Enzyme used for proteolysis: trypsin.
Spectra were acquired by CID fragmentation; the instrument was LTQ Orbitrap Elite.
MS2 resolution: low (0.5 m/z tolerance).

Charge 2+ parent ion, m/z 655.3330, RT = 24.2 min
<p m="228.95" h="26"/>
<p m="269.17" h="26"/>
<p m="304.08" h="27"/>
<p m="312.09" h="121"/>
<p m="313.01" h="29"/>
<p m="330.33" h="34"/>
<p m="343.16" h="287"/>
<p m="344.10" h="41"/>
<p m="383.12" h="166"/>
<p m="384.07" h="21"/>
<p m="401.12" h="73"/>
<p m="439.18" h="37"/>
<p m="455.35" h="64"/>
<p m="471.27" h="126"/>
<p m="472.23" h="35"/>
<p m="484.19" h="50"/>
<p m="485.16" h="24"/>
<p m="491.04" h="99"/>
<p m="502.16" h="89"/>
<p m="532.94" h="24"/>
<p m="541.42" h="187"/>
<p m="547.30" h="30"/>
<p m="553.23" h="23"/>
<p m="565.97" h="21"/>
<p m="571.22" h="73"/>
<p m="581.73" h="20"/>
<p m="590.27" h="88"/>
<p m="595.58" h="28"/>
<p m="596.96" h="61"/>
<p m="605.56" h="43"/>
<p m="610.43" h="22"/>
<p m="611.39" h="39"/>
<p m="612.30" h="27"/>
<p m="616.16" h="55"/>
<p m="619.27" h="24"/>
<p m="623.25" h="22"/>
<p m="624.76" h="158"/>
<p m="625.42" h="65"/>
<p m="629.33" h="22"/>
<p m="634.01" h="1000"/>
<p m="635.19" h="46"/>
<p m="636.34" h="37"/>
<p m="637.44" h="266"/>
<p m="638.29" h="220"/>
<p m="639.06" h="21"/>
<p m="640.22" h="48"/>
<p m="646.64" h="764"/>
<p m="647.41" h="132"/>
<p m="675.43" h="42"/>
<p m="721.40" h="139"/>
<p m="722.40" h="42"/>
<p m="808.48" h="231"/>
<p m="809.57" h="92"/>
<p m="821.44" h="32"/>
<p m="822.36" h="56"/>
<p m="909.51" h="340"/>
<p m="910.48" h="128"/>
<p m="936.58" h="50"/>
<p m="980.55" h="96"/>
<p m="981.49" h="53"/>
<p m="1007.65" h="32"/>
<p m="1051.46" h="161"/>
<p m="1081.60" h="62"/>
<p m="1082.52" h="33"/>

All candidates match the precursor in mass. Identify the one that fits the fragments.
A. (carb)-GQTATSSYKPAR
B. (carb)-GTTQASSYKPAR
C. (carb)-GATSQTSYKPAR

(carb)-GQTATSSYKPAR, candidate A.

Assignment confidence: highly likely
Peak identities: 312.09 = b3-H2O+, 343.16 = y3+, 383.12 = b4-H2O+, 401.12 = b4+, 455.35 = y8++, 471.27 = y4+, 472.23 = y4+ M+1, 484.19 = b5-H2O+, 491.04 = y9++, 502.16 = b5+, 541.42 = y10++, 571.22 = b6-H2O+, 646.64 = precursor-H2O++, 721.40 = y6+, 722.40 = y6+ M+1, 808.48 = y7+, 809.57 = y7+ M+1, 822.36 = b8-NH3+, 909.51 = y8+, 910.48 = y8+ M+1, 980.55 = y9+, 981.49 = y9+ M+1, 1081.60 = y10+, 1082.52 = y10+ M+1